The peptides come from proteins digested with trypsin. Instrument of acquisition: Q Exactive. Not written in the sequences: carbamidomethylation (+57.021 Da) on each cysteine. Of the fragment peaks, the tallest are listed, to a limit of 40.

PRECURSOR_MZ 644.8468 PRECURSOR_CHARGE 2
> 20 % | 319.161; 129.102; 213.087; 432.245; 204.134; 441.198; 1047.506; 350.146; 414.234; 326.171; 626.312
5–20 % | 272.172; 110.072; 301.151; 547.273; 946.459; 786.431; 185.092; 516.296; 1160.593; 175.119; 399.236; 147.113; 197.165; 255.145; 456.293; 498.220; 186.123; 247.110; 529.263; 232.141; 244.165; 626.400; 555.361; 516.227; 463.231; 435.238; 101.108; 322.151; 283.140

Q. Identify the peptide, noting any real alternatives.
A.
1) KITCCAVAIPR, probability 99%

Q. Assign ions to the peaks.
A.
175.119: y1+
272.172: y2+
456.293: y4+
555.361: y5+
626.400: y6+
786.431: y7+
946.459: y8+
1047.506: y9+
1160.593: y10+
255.145: y2-NH3+
101.108: a1+